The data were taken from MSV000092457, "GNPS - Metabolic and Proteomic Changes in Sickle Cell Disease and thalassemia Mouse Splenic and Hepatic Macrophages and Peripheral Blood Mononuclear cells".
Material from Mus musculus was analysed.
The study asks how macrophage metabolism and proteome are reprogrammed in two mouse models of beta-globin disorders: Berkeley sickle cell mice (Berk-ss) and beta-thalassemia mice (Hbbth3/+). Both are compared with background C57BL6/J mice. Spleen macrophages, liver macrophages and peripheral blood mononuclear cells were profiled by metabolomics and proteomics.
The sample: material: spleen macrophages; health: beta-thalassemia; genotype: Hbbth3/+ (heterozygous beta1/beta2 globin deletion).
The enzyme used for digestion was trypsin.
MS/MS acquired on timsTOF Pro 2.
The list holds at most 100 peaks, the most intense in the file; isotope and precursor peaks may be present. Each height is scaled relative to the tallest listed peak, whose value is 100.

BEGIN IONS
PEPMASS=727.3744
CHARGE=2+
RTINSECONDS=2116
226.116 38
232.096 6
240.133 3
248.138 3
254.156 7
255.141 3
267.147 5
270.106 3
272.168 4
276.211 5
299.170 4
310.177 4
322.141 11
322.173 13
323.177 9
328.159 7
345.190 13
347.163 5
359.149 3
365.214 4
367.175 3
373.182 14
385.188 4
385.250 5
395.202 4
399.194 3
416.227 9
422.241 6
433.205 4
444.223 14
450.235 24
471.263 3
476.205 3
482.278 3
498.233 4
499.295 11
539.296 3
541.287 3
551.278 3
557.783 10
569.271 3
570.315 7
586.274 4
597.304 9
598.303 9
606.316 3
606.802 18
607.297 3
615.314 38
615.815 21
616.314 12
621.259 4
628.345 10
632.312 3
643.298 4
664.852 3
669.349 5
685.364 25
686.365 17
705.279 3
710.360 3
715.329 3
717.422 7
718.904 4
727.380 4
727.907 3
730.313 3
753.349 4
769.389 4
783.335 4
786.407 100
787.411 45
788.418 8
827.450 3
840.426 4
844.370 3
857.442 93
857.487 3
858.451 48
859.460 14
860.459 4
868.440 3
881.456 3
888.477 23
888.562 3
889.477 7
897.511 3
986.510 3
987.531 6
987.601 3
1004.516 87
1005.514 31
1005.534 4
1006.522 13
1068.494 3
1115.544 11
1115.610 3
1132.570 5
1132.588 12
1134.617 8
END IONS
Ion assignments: y7 786.407 | y8 857.442 | y9 1004.516 | y8 M+1 858.451 | y7 M+1 787.411 | PQ internal 226.116 | y11++ 615.314 | y9 M+1 1005.514 | y6 685.364 | b4 450.235 | y11++ M+1 615.815 | y11-NH3++ 606.802 | y6 M+1 686.365 | y8 M+2 859.460 | PQFA internal 444.223 | b3 322.173 | y9 M+2 1006.522 | y11++ M+2 616.314 | y4 499.295 | y10-NH3 1115.544 | y5 628.345 | y10-H2O++ 557.783 | b5 597.304 | y7 M+2 788.418 | a4 422.241 | y10 1132.570 | y3 385.250 | y8-NH3 840.426 | y8 M+3 860.459 | b7 769.389 | y2 272.168 | b4-NH3 433.205 | y7-NH3++ 385.188 | y9-H2O 986.510 | y2-NH3 255.141 | y4-NH3 482.278 | y11-H2O++ 606.316
Leading candidate: [-18.0106]-ELPQFATGENLPR, 75%